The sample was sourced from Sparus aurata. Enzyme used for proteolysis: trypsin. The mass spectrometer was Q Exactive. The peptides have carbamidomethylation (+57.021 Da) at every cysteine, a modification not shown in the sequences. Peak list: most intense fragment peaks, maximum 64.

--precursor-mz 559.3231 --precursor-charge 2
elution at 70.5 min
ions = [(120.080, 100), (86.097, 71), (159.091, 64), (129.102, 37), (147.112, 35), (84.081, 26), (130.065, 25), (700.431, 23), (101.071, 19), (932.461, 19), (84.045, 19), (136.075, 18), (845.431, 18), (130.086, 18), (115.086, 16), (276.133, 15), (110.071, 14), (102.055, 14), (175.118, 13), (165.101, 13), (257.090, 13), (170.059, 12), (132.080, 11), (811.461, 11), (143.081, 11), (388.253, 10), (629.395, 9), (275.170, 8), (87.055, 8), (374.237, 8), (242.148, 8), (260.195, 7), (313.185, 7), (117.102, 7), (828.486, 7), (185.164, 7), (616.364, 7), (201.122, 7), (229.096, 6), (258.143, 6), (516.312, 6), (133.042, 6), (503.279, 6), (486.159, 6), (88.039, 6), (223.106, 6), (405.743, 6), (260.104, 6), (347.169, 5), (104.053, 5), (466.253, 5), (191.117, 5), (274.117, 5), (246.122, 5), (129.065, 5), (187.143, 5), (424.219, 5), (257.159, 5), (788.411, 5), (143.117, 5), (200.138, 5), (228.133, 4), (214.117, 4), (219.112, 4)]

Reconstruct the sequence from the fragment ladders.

The neutral mass of the precursor (m/z 559.3231, 2+) is 1116.632 Da.

y series, C-terminal end first, starting from the mass of water plus a proton (19.018):
y1 147.112: +128.094 = K
y2 275.170: +128.058 = Q
y3 388.253: +113.083 = L/I
y4 516.312: +128.059 = Q
y5 629.395: +113.083 = L/I
y6 700.431: +71.036 = A
y7 828.486: +128.055 = Q
Step from the last y ion to MH+: 289.15 = a gap (residues unknown)

What the steps support is [289.15 Da]QALQLQK; they leave the rest open. Any L could be I.

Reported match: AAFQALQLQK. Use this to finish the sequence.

- AAF: calculated 289.143, observed 289.15
Whole peptide: calculated 1116.629 Da, measured 1116.632.

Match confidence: 0.99
Interpreted peaks: immonium Q-NH3 at 84.045, immonium K-NH3 at 84.081, immonium L/I at 86.097, immonium Q at 101.071, a2+ at 115.086, immonium F at 120.080, y1-H2O+ at 129.102, y1-NH3+ at 130.086, b2+ at 143.081, y1+ at 147.112, y2-H2O+ at 257.159, y2-NH3+ at 258.143, y2+ at 275.170, int. QAL at 313.185, int. AFQ at 347.169, y3+ at 388.253, y4+ at 516.312, y5+ at 629.395, y6+ at 700.431, y7-NH3+ at 811.461, y7+ at 828.486
Probable co-eluting peptide: WSGGDLENLK, 2+, precursor 559.78. Ions: y2+ at 260.195, b2+ at 274.117, y3+ at 374.237, y4+ at 503.279, y5+ at 616.364, y7+ at 788.411, y8+ at 845.431, y9+ at 932.461